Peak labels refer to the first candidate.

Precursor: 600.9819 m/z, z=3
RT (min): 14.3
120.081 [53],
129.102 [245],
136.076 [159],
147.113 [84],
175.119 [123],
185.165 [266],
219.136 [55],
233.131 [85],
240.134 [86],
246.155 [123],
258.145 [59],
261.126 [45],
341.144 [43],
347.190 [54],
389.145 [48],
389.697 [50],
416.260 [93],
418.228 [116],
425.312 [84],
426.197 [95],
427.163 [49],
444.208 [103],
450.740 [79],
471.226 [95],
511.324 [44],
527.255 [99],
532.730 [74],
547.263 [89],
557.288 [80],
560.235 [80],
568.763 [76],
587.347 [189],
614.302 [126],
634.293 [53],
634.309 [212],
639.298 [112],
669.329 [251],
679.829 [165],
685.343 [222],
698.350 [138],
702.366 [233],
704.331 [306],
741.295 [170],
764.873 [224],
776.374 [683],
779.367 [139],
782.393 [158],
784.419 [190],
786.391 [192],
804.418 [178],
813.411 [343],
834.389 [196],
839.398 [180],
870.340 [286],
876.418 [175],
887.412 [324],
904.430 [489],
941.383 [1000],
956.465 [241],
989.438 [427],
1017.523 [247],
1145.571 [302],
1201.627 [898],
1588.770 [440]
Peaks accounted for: [(147.11, "y1"), (347.19, "y3"), (418.23, "y4"), (547.26, "y5"), (634.29, "y6"), (776.37, "y8"), (904.43, "y9"), (1017.52, "y10"), (1145.57, "y11"), (1588.77, "y15"), (784.42, "b7"), (129.10, "y1-H2O"), (258.15, "y2-H2O"), (887.41, "y9-NH3"), (444.21, "y9-NH3 2+"), (185.17, "a2")]
Peptide candidates:
1. VIGEKEQLQAASEAAEK - 99%
Modifications: none | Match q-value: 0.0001 | Protein: Endoplasmic reticulum transmembrane protein (CHLRE_02g108050v5, A8I3S5) | Residues: 175-191 | Protein's organism: Chlamydomonas reinhardtii | Observed mass: 1799.924 Da

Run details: Origin (species): Chlamydomonas reinhardtii. Recorded for this sample: material: cells, membrane-enriched pellet; treatment: UV-B; time: 16 h; medium: High Salt Medium. Proteolytic enzyme: trypsin. The instrument in this experiment was Q Exactive HF.